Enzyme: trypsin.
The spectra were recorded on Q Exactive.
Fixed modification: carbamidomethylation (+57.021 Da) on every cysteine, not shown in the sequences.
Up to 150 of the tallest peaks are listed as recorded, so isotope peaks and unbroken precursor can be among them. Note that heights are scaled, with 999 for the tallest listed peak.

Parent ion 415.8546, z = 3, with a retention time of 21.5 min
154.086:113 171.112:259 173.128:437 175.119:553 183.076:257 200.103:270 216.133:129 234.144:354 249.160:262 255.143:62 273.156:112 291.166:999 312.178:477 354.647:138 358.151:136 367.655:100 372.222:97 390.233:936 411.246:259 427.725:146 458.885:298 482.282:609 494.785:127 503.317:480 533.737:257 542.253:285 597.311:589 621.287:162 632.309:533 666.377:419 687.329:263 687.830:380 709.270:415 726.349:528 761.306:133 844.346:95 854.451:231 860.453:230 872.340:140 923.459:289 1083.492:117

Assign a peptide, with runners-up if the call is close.
ACCKEDAVHR
Match probability: 0.99
Not ruled out: -

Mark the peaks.
ion	m/z
y1	175.119
y2	312.178
y3	411.246
y4	482.282
y5	597.311
y6	726.349
y7	854.451
y7 2+	427.725

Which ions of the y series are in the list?
y1, y2, y3, y4, y5, y6 and y7.

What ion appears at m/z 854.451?
m/z 854.451: y7, the last 7 residues (KEDAVHR), charge 1+.

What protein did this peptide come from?
Albumin 1 (alb1, P21848), residues 297 to 306; it is shared, with other genes numbering 1.